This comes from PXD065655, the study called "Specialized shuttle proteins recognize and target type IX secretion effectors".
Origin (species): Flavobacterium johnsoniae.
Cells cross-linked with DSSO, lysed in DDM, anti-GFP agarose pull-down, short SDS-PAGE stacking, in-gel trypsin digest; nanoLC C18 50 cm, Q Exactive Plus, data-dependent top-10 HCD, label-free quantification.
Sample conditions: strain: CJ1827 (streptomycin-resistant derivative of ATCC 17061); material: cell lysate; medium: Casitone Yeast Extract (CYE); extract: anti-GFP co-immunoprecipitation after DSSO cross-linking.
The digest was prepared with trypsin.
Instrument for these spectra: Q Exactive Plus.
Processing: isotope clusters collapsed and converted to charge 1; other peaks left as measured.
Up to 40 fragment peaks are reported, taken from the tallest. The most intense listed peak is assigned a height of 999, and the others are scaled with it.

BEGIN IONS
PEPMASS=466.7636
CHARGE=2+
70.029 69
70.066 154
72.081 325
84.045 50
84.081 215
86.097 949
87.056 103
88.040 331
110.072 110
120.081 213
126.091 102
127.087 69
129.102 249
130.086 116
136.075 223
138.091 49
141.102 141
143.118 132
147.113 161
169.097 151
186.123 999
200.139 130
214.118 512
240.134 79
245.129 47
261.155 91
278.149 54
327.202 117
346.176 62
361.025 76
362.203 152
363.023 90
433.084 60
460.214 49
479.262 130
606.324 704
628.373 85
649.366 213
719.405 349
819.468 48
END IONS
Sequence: NVLPFTNK (0.99)
Modifications: none; Chemical formula: C43H69N11O12; Calculated mass: 931.5127 Da; Share of listed intensity explained: 69%; Cleavages seen: 5 of 7; Protein: Beta-glucosidase (SAMN05444388_104193, A0A1M5MJ24); Measured neutral mass: 931.513 Da
Explained peaks: imm(P) at 70.07; imm(V) at 72.08; imm(K-17) at 84.08; imm(L/I) at 86.10; a1 at 87.06; imm(F) at 120.08; y1-18 at 129.10; y1-17 at 130.09; y1 at 147.11; a2 at 186.12; b2 at 214.12; int PF at 245.13; y2 at 261.16; b3 at 327.20; int PFT at 346.18; y3 at 362.20; y5 at 606.32; y6 at 719.41